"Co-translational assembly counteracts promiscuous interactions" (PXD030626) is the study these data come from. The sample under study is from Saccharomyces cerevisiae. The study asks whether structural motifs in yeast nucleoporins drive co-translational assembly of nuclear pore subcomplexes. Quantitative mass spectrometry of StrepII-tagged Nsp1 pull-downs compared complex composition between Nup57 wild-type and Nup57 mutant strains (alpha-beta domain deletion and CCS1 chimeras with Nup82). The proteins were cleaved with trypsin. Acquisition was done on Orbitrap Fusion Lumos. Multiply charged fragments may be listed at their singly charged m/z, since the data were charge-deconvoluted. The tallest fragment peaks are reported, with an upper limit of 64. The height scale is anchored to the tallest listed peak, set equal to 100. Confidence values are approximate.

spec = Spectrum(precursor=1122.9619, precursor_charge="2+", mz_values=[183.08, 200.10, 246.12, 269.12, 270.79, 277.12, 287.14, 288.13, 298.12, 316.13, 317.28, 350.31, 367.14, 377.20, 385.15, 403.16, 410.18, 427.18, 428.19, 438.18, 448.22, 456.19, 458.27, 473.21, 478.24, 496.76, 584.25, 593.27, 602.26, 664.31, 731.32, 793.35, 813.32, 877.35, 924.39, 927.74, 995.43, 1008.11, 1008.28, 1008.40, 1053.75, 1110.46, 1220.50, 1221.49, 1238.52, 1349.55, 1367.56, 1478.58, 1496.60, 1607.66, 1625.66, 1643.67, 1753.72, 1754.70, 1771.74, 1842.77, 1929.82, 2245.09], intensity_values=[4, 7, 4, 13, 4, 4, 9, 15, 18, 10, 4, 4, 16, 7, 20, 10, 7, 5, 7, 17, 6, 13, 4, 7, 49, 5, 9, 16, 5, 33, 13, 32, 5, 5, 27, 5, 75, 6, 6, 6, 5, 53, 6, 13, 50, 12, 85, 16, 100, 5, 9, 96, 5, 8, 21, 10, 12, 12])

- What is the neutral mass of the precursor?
  2243.909 Da, obtained as 2 × (m/z − 1.00728).

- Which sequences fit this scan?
  EWSAQFEEQDAMEADTAMR
Estimated probability: 99%

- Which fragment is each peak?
  377.20 → y3 +AMR
478.24 → y4 +T
593.27 → y5 +D
664.31 → y6 +A
793.35 → y7 +E
924.39 → y8 +M
995.43 → y9 +A
1110.46 → y10 +D
1238.52 → y11 +Q
1367.56 → y12 +E
1496.60 → y13 +E
1643.67 → y14 +F
1771.74 → y15 +Q
1842.77 → y16 +A
316.13 → b2 +EW
403.16 → b3 +S
602.26 → b5 +AQ
1220.50 → y11-H2O
1221.49 → y11-NH3
1349.55 → y12-H2O
1478.58 → y13-H2O
1625.66 → y14-H2O
1753.72 → y15-H2O
1754.70 → y15-NH3
298.12 → b2-H2O
385.15 → b3-H2O
456.19 → b4-H2O
584.25 → b5-H2O
731.32 → b6-H2O
288.13 → a2
200.10 → internal AQ
269.12 → internal SAQ-H2O
277.12 → internal FE
287.14 → internal SAQ
473.21 → internal WSAQ

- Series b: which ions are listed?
  b2, b3 and b5.

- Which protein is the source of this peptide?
  Eukaryotic translation initiation factor 3 subunit B (PRT1, P06103), residues 682 to 700.